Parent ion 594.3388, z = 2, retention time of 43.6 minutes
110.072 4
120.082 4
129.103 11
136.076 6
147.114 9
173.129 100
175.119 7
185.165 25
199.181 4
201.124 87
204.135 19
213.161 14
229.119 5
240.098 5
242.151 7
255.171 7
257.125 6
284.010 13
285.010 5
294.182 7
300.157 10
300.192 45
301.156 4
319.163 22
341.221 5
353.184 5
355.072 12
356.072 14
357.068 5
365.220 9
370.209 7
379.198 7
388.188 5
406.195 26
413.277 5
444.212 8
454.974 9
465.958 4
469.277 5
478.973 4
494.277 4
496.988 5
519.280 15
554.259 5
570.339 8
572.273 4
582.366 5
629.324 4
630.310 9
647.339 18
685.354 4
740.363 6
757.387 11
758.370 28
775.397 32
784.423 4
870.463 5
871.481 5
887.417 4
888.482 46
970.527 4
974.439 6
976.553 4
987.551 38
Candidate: SIVIQQLSN[Deamidated]GK
Confidence: high, 99%
Lower-ranked matches: -
PTMs: deamidation on N9 | Elemental formula: C51H90N14O18 | Explained intensity: 76% | Bond coverage: 9 of 10 | Protein: Dolichyl-diphosphooligosaccharide--protein glycosyltransferase 48 kDa subunit (DDOST, P39656) | Taxon: Homo sapiens | Order taken from the database: S1-I2
Assigned peaks: 173.129 [a2], 201.124 [b2], 888.482 [y8], 300.192 [b3], 987.551 [y9], 775.397 [y7], 758.370 [y7-NH3], 406.195 [y4], 185.165 [int(IV-CO)], 319.163 [y3], 204.135 [y2], 647.339 [y6], 519.280 [y5], 213.161 [int(IV)], 757.387 [y7-H2O], 129.103 [y1-H2O], 630.310 [y6-NH3], 147.114 [y1], 444.212 [int(QLSN[Deamidated])], 242.151 [int(IQ)], 379.198 [y7-H2O²⁺], 370.209 [int(IQQ)], 257.125 [int(QQ)], 870.463 [y8-H2O], 413.277 [b4], 341.221 [int(VIQ)], 469.277 [int(VIQQ)], 388.188 [y4-H2O], 494.277 [y9²⁺], 629.324 [y6-H2O], 970.527 [y9-NH3]

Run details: Species: Homo sapiens. These are HCD spectra.